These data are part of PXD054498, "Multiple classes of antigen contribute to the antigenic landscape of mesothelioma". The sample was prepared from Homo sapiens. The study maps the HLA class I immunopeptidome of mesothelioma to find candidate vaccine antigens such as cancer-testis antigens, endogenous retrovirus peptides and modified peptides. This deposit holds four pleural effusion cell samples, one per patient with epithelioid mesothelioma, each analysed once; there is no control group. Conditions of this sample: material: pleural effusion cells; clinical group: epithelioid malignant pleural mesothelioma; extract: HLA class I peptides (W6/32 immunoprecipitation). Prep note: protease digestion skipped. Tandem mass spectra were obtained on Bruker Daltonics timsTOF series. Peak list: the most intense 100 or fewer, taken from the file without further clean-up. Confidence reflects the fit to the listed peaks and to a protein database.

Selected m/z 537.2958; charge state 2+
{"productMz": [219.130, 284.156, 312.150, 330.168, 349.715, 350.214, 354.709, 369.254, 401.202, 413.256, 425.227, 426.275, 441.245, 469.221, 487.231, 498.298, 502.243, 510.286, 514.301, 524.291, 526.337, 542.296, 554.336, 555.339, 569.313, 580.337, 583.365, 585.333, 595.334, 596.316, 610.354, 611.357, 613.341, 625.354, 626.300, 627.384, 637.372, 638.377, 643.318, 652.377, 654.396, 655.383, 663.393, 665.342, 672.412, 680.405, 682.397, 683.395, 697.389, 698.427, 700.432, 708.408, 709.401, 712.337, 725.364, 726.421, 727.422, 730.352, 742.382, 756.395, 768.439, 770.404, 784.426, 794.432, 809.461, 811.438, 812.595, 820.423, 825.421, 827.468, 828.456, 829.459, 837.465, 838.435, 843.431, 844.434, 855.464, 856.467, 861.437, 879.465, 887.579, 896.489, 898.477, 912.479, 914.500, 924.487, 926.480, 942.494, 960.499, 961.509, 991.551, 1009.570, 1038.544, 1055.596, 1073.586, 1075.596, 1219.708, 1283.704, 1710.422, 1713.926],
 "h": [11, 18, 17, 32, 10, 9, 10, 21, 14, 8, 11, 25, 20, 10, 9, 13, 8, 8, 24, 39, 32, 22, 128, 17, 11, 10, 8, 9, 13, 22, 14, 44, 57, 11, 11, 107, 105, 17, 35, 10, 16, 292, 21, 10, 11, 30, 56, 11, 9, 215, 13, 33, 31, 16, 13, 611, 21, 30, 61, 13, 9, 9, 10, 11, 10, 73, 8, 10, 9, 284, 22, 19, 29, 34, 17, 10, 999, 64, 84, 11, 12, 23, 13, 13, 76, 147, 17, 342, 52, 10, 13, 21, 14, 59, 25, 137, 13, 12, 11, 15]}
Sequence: IVRGQTAESL
How sure: 0.99
Runners-up: none
Modifications: none
Formula: C45H80N14O16
Calculated mass: 1072.5877 Da
Precursor error: -9.9 ppm
Matched intensity: 74%
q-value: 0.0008
Source protein: NADPH oxidase 2 (CYBB, P04839)
Residues: 227-236
Taxon: Homo sapiens
Precursor neutral mass: 1072.577 Da
Order not fixed by the main ion series: none
Ions assigned: y2 219.13, y8 861.44, y9 960.50, b3 369.25, b4 426.28, b5 554.34, b6 655.38, b7 726.42, b8 855.46, b9 942.49, y3-H2O 330.17, y4-H2O 401.20, y5-H2O 502.24, y8-H2O 843.43, b6-H2O 637.37, b7-H2O 708.41, b7-NH3 709.40, b7-H2O++ 354.71, b8-H2O 837.47, b8-NH3 838.44, b9-H2O 924.49, a5 526.34, a6 627.38, a7 698.43, a8 827.47, a9 914.50, prec 1073.59, b5 iso1 555.34, b6-H2O iso1 638.38, b7 iso1 727.42, y8-H2O iso1 844.43, b8 iso1 856.47, y9 iso1 961.51